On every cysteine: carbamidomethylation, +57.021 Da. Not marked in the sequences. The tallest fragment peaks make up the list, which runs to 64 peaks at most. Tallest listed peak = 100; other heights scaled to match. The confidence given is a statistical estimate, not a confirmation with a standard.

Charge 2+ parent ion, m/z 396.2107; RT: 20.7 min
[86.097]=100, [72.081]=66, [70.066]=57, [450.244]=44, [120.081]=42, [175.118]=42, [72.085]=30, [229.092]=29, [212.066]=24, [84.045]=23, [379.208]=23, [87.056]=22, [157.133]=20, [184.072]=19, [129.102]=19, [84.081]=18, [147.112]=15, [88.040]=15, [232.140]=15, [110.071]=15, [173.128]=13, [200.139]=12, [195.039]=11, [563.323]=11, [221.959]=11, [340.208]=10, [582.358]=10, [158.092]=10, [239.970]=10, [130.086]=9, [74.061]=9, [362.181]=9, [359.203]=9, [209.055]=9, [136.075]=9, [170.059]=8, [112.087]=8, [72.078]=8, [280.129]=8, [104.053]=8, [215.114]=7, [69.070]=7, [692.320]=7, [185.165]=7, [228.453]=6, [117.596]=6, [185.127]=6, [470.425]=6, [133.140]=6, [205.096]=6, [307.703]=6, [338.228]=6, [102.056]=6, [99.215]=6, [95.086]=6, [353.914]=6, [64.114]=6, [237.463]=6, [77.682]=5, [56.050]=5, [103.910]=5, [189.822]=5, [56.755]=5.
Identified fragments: 86.10 (Imm-L/I) | 450.24 (y4) | 120.08 (Imm-F) | 175.12 (y1) | 229.09 (b2) | 212.07 (b2-NH3) | 379.21 (y3) | 87.06 (a1) | 232.14 (y2) | 563.32 (y5) | 158.09 (y1-NH3) | 362.18 (y3-NH3) | 112.09 (Imm-R-NH3) | 215.11 (y2-NH3)
Sequence: NNIAFGR 99%
Modifications: none
Precursor error: -2.2 ppm
Intensity explained: 40%
Cleavages seen: 5 of 6
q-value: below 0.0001
Protein match: Lipid A export ATP-binding/permease protein MsbA (msbA, A0A0K2GGG4)

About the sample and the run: Species sampled: Nitrospira moscoviensis. Sample details: run type: fraction series; strain: M-1; genome: NZ_CP011801.1; material: cells; medium: NOB mineral salts medium with nitrite; setting: membrane bioreactor, steady state; extract: soluble protein fraction, high pH reversed-phase fractionated; fraction: high pH fraction 8. The digestion used trypsin. The mass spectrometer used for acquisition was Q Exactive.